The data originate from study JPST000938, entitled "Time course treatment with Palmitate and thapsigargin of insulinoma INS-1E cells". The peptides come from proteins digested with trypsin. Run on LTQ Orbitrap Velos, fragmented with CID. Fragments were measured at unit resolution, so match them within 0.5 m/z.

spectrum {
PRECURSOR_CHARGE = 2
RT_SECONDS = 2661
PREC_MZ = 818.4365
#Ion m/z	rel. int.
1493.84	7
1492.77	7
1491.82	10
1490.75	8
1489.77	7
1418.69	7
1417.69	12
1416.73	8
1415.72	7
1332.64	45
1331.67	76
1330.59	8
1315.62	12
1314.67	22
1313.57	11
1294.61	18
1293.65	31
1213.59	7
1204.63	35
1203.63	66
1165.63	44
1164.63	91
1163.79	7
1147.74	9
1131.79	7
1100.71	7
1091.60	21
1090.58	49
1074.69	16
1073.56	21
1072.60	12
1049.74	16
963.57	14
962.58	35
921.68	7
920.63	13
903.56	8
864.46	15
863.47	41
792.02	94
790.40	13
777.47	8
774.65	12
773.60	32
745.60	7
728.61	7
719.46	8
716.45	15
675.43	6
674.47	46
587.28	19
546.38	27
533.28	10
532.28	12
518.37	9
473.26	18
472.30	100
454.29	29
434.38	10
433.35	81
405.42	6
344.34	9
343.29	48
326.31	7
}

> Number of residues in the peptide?
The peptide has 11 residues.

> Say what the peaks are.
343.29 [y3]; 472.30 [y4]; 587.28 [y5]; 716.45 [y6]; 863.47 [y7]; 962.58 [y8]; 1090.58 [y9]; 1203.63 [y10]; 433.35 [b1]; 546.38 [b2]; 674.47 [b3]; 773.60 [b4]; 920.63 [b5]; 1049.74 [b6]; 1164.63 [b7]; 1293.65 [b8]; 326.31 [y3-NH3]; 454.29 [y4-H2O]; 1072.60 [y9-H2O]; 1073.56 [y9-NH3]; 903.56 [b5-NH3]; 1147.74 [b7-NH3]; 405.42 [a1]; 518.37 [a2]; 745.60 [a4]; 434.38 [b1 isotope]; 473.26 [y4 isotope]; 675.43 [b3 isotope]; 774.65 [b4 isotope]; 864.46 [y7 isotope]; 921.68 [b5 isotope]; 963.57 [y8 isotope]; 1074.69 [y9-NH3 isotope]; 1091.60 [y9 isotope]; 1165.63 [b7 isotope]; 1204.63 [y10 isotope]; 1294.61 [b8 isotope]

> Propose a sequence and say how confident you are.
[iTRAQ8plex]-QIQVFEDEPAR
Confidence: 99%

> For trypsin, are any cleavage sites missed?
Missed sites: 0.

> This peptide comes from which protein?
Interleukin-1 receptor accessory protein (Il1rap, Q63621, Rattus norvegicus), residues 34 to 44.

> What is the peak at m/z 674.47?
m/z 674.47 is b3: the first 3 residues (QIQ), charge 1+.